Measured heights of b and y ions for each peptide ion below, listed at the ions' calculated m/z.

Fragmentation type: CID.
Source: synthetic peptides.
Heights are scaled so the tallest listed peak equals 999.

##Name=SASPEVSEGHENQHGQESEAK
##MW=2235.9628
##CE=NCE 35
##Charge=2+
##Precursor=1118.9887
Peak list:
434.225, 172 [y4]
472.204, 69 [b5]
563.267, 46 [y5]
691.326, 126 [y6]
697.308, 34 [y12(2+)]
725.819, 92 [y13(2+)]
748.347, 689 [y7]
773.829, 46 [b15(2+)]
787.347, 103 [b8]
833.856, 218 [y15(2+)]
837.859, 57 [b16(2+)]
883.390, 436 [y16(2+)]
885.406, 482 [y8]
902.380, 207 [b17(2+)]
945.896, 57 [b18(2+)]
981.427, 172 [b10]
996.438, 838 [y18(2+)]
1010.417, 448 [b19(2+)]
1013.465, 103 [y9]
1039.954, 723 [y19(2+)]
1045.936, 941 [b20(2+)]
1075.473, 218 [y20(2+)]
1110.470, 999 [b11]
1127.508, 92 [y10]
1224.513, 161 [b12]
1256.550, 356 [y11]
1352.571, 368 [b13]
1393.609, 195 [y12]
1450.631, 815 [y13]
1489.630, 562 [b14]
1546.652, 115 [b15]
1579.673, 172 [y14]
1666.705, 368 [y15]
1803.753, 161 [b17]
END

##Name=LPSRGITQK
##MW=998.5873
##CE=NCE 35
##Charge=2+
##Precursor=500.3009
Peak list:
147.113, 60 [y1]
211.144, 30 [b2]
227.642, 20 [b4(2+)]
245.155, 10 [y4(2+)]
275.171, 110 [y2]
298.176, 30 [b3]
363.219, 30 [b7(2+)]
376.219, 120 [y3]
395.233, 70 [y7(2+)]
427.248, 100 [b8(2+)]
443.759, 999 [y8(2+)]
454.277, 40 [b4]
489.303, 140 [y4]
511.299, 40 [b5]
546.325, 60 [y5]
624.383, 250 [b6]
702.426, 60 [y6]
725.430, 170 [b7]
789.458, 130 [y7]
853.489, 390 [b8]
886.510, 60 [y8]
END

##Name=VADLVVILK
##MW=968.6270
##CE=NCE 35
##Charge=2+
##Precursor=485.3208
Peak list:
147.113, 30 [y1]
171.113, 240 [b2]
260.197, 110 [y2]
286.140, 200 [b3]
373.281, 170 [y3]
399.224, 220 [b4]
400.268, 60 [y7(2+)]
435.787, 20 [y8(2+)]
472.349, 370 [y4]
498.292, 210 [b5]
571.418, 420 [y5]
597.361, 150 [b6]
684.502, 150 [y6]
710.445, 130 [b7]
799.529, 999 [y7]
823.529, 80 [b8]
870.566, 140 [y8]
END

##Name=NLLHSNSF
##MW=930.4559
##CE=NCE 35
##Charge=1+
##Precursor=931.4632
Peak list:
341.218, 40 [b3]
367.161, 10 [y3]
478.277, 400 [b4]
565.309, 260 [b5]
591.252, 999 [y5]
679.352, 280 [b6]
704.336, 430 [y6]
766.384, 899 [b7]
817.420, 100 [y7]
END

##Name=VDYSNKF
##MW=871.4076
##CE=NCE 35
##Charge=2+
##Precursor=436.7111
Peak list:
166.086, 170 [y1]
215.103, 460 [b2]
294.181, 20 [y2]
329.663, 80 [y5(2+)]
354.172, 50 [b6(2+)]
378.166, 90 [b3]
387.177, 10 [y6(2+)]
408.224, 80 [y3]
465.198, 30 [b4]
495.256, 230 [y4]
579.241, 30 [b5]
658.320, 999 [y5]
707.336, 200 [b6]
773.346, 170 [y6]
END

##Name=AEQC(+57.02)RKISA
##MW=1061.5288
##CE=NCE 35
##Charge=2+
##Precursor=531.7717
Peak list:
177.087, 40 [y2]
201.087, 60 [b2]
290.171, 20 [y3]
329.146, 50 [b3]
387.190, 180 [b6(2+)]
431.732, 340 [y7(2+)]
443.732, 999 [b7(2+)]
487.248, 390 [b8(2+)]
496.253, 410 [y8(2+)]
574.367, 60 [y5]
645.277, 40 [b5]
734.398, 60 [y6]
773.372, 190 [b6]
862.456, 60 [y7]
886.456, 80 [b7]
END

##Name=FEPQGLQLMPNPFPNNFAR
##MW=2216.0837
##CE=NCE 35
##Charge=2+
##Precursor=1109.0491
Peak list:
507.267, 20 [y4]
672.335, 50 [b6]
718.363, 160 [y6]
800.394, 40 [b7]
913.478, 100 [b8]
962.484, 180 [y8]
970.994, 999 [y17(2+)]
1035.515, 10 [y18(2+)]
1044.518, 390 [b9]
1076.527, 30 [y9]
1173.580, 639 [y10]
1255.614, 60 [b11]
1304.620, 200 [y11]
1417.704, 40 [y12]
1499.735, 100 [b13]
1545.763, 90 [y13]
1658.847, 10 [y14]
1715.869, 30 [y15]
END

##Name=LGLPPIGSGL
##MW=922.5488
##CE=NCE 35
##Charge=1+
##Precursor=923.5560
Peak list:
478.302, 20 [b5]
543.314, 30 [y6]
591.386, 100 [b6]
640.366, 999 [y7]
648.408, 80 [b7]
735.440, 120 [b8]
753.451, 80 [y8]
792.461, 170 [b9]
810.472, 40 [y9]
END

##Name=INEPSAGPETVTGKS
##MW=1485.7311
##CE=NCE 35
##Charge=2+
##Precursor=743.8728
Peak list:
228.134, 60 [b2]
234.145, 30 [y2]
291.166, 40 [y3]
357.177, 260 [b3]
392.214, 150 [y4]
491.282, 60 [y5]
517.262, 10 [y11(2+)]
541.262, 40 [b5]
565.788, 310 [y12(2+)]
592.330, 40 [y6]
612.299, 150 [b6]
630.309, 210 [y13(2+)]
669.320, 110 [b7]
687.331, 150 [y14(2+)]
691.352, 100 [b14(2+)]
721.373, 90 [y7]
818.425, 120 [y8]
875.447, 250 [y9]
895.416, 80 [b9]
946.484, 100 [y10]
996.463, 40 [b10]
1033.516, 90 [y11]
1095.532, 110 [b11]
1130.569, 999 [y12]
1196.579, 80 [b12]
1253.601, 50 [b13]
1259.611, 160 [y13]
END

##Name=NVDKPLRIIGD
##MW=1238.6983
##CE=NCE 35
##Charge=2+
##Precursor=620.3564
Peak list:
214.119, 110 [b2]
304.150, 10 [y3]
329.146, 80 [b3]
412.243, 40 [b7(2+)]
417.234, 10 [y4]
456.287, 240 [y8(2+)]
457.241, 20 [b4]
468.785, 60 [b8(2+)]
513.801, 230 [y9(2+)]
525.327, 140 [b9(2+)]
553.838, 90 [b10(2+)]
554.293, 60 [b5]
563.335, 190 [y10(2+)]
573.336, 50 [y5]
667.377, 10 [b6]
686.420, 30 [y6]
783.472, 999 [y7]
823.478, 30 [b7]
911.567, 170 [y8]
936.562, 40 [b8]
1026.594, 220 [y9]
END

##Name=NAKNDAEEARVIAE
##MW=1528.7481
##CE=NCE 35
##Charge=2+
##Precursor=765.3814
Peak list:
314.182, 30 [b3]
332.182, 10 [y3]
428.225, 60 [b4]
431.250, 100 [y4]
472.209, 30 [b9(2+)]
543.252, 270 [b5]
550.260, 130 [b10(2+)]
587.351, 220 [y5]
599.794, 360 [b11(2+)]
614.289, 70 [b6]
656.336, 999 [b12(2+)]
658.388, 410 [y6]
672.841, 909 [y12(2+)]
691.855, 709 [b13(2+)]
708.360, 190 [y13(2+)]
743.332, 140 [b7]
787.431, 290 [y7]
872.374, 110 [b8]
916.473, 180 [y8]
943.412, 60 [b9]
987.511, 500 [y9]
1099.513, 120 [b10]
1102.537, 330 [y10]
1198.581, 60 [b11]
1216.580, 659 [y11]
1311.665, 30 [b12]
1344.675, 50 [y12]
END

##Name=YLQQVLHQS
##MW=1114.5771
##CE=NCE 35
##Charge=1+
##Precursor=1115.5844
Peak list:
371.167, 50 [y3]
484.251, 60 [y4]
583.320, 30 [y5]
632.340, 50 [b5]
711.378, 30 [y6]
745.424, 90 [b6]
839.437, 30 [y7]
882.483, 529 [b7]
1010.542, 999 [b8]
END

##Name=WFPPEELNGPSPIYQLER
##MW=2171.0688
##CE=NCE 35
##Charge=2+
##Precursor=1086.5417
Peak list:
919.968, 999 [y16(2+)]
1102.589, 10 [y9]
1159.611, 20 [y10]
1273.654, 20 [y11]
END